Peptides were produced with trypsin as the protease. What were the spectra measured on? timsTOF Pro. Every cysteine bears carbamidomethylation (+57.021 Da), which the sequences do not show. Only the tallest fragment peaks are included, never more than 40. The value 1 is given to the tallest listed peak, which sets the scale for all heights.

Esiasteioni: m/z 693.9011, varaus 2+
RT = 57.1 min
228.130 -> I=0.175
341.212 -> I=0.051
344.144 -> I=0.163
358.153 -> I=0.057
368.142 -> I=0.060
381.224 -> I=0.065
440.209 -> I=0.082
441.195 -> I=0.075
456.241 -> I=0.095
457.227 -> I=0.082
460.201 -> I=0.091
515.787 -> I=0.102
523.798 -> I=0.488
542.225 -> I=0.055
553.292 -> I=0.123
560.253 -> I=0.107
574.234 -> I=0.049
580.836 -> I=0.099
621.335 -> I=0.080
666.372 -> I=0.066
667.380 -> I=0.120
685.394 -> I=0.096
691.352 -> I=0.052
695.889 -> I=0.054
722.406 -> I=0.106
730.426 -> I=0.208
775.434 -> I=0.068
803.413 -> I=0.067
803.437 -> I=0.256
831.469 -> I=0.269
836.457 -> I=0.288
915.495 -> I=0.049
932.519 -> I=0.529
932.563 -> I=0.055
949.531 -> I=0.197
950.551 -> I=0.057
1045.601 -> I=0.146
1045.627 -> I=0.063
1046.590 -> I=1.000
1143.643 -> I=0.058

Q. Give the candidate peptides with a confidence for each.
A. LNIPINDIIHPK
Reliability: 99%

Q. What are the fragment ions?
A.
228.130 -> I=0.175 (b2)
341.212 -> I=0.051 (b3)
344.144 -> I=0.163 (n/a)
358.153 -> I=0.057 (n/a)
368.142 -> I=0.060 (n/a)
381.224 -> I=0.065 (y3)
440.209 -> I=0.082 (internal PIND)
441.195 -> I=0.075 (n/a)
456.241 -> I=0.095 (internal INDI)
457.227 -> I=0.082 (n/a)
460.201 -> I=0.091 (n/a)
515.787 -> I=0.102 (n/a)
523.798 -> I=0.488 (y9++)
542.225 -> I=0.055 (n/a)
553.292 -> I=0.123 (internal PINDI)
560.253 -> I=0.107 (n/a)
574.234 -> I=0.049 (n/a)
580.836 -> I=0.099 (n/a)
621.335 -> I=0.080 (n/a)
666.372 -> I=0.066 (internal PINDII)
667.380 -> I=0.120 (n/a)
685.394 -> I=0.096 (precursor-NH3++)
691.352 -> I=0.052 (n/a)
695.889 -> I=0.054 (n/a)
722.406 -> I=0.106 (y6)
730.426 -> I=0.208 (n/a)
775.434 -> I=0.068 (n/a)
803.413 -> I=0.067 (n/a)
803.437 -> I=0.256 (n/a)
831.469 -> I=0.269 (n/a)
836.457 -> I=0.288 (y7)
915.495 -> I=0.049 (n/a)
932.519 -> I=0.529 (y8-NH3)
932.563 -> I=0.055 (n/a)
949.531 -> I=0.197 (y8)
950.551 -> I=0.057 (n/a)
1045.601 -> I=0.146 (n/a)
1045.627 -> I=0.063 (n/a)
1046.590 -> I=1.000 (y9)
1143.643 -> I=0.058 (b10)